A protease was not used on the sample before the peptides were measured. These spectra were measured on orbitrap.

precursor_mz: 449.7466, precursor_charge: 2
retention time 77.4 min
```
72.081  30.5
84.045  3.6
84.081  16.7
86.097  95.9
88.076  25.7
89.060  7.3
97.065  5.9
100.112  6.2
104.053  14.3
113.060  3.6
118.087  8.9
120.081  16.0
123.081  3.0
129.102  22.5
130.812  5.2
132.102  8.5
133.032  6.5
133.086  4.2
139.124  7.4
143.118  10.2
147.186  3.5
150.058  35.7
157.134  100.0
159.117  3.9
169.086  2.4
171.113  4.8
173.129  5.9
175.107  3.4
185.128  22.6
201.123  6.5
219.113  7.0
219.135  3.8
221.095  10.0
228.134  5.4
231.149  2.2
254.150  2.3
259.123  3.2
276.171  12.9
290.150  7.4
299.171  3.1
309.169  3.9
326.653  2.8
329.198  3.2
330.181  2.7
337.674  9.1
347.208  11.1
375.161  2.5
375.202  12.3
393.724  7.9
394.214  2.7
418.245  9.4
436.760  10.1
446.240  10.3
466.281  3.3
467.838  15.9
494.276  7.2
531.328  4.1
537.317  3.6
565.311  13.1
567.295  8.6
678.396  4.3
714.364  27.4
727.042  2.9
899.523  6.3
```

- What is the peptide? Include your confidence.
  {"AIFKAFAM": "99%"}

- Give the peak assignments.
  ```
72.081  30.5 n/a
84.045  3.6 n/a
84.081  16.7 imm K-NH3
86.097  95.9 imm L/I
88.076  25.7 n/a
89.060  7.3 n/a
97.065  5.9 n/a
100.112  6.2 n/a
104.053  14.3 imm M
113.060  3.6 n/a
118.087  8.9 n/a
120.081  16.0 imm F
123.081  3.0 n/a
129.102  22.5 n/a
130.812  5.2 n/a
132.102  8.5 n/a
133.032  6.5 n/a
133.086  4.2 n/a
139.124  7.4 n/a
143.118  10.2 n/a
147.186  3.5 n/a
150.058  35.7 y1
157.134  100.0 a2
159.117  3.9 n/a
169.086  2.4 n/a
171.113  4.8 n/a
173.129  5.9 n/a
175.107  3.4 n/a
185.128  22.6 b2
201.123  6.5 n/a
219.113  7.0 int. AF
219.135  3.8 n/a
221.095  10.0 y2
228.134  5.4 n/a
231.149  2.2 n/a
254.150  2.3 n/a
259.123  3.2 n/a
276.171  12.9 int. FK
290.150  7.4 int. AFA
299.171  3.1 n/a
309.169  3.9 n/a
326.653  2.8 n/a
329.198  3.2 n/a
330.181  2.7 n/a
337.674  9.1 n/a
347.208  11.1 int. FKA
375.161  2.5 n/a
375.202  12.3 n/a
393.724  7.9 n/a
394.214  2.7 n/a
418.245  9.4 int. KAFA
436.760  10.1 n/a
446.240  10.3 n/a
466.281  3.3 n/a
467.838  15.9 n/a
494.276  7.2 int. FKAF
531.328  4.1 b5
537.317  3.6 n/a
565.311  13.1 n/a
567.295  8.6 y5
678.396  4.3 b6
714.364  27.4 y6
727.042  2.9 n/a
899.523  6.3 n/a
```

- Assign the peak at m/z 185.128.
  The peak at m/z 185.128 is assigned to b2, which represents the first 2 residues (AI), charge 1+.

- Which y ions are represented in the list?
  y1, y2, y5 and y6.

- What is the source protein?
  Poly(rC)-binding protein 1 (PCBP1, Q15365), residues 67 to 74 (not unique: other genes encoding it, 2).